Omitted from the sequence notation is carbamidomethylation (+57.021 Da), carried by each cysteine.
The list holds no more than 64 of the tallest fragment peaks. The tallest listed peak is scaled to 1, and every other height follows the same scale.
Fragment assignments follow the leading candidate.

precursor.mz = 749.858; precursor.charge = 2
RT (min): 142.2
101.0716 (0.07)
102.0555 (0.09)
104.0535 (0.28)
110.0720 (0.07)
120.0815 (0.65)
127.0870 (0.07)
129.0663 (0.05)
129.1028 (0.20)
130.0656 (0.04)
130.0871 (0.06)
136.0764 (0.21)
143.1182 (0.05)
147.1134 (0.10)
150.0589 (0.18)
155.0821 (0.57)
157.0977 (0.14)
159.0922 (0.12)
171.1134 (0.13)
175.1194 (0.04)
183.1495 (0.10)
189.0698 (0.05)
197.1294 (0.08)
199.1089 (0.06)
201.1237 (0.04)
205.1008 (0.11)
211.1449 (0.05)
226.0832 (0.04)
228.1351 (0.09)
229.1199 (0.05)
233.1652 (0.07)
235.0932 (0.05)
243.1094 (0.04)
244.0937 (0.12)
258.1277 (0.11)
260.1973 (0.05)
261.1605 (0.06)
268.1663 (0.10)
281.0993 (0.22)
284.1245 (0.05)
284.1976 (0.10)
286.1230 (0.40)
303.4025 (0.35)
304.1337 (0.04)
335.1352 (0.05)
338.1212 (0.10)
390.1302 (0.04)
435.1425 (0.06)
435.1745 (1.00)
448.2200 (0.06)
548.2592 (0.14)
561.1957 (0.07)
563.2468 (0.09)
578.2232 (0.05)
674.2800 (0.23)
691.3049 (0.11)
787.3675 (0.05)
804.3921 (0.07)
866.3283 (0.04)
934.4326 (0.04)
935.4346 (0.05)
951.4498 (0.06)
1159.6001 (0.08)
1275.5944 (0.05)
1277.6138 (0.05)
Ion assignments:
  150.0589 y1 +M
  281.0993 y2 +M
  338.1212 y3 +G
  435.1745 y4 +P
  548.2592 y5 +L
  244.0937 b2 +QD
  578.2232 b5 +YGN
  691.3049 b6 +I
  804.3921 b7 +I
  226.0832 b2-H2O
  390.1302 b3-NH3
  561.1957 b5-NH3
  674.2800 b6-NH3
  787.3675 b7-NH3
  934.4326 b8-NH3
  101.0716 a1
  127.0870 PG-CO internal
  155.0821 PG internal
  183.1495 LP-CO internal
  189.0698 GM internal
  211.1449 LP internal
  228.1351 NI internal
  233.1652 IF-CO internal
  261.1605 IF internal
  268.1663 LPG internal
  286.1230 PGM internal
  335.1352 YGN internal
  448.2200 YGNI internal
  104.0535 imm M
  120.0815 imm F
  136.0764 imm Y
  935.4346 b8-NH3 M+1
Peptide call: QDYGNIIFLPGMM, probability 99%
Calculated monoisotopic mass: 1497.6996 Da
Share of listed intensity explained: 67%
Protein: Probable cytochrome P450 12a5, mitochondrial (Cyp12a5, Q9VE01)
Observed mass: 1497.701 Da

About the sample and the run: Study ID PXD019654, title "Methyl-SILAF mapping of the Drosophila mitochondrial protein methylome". In terms of species, the sample is from Drosophila melanogaster. The proteins underwent trypsin digestion. Fragmentation was carried out by HCD.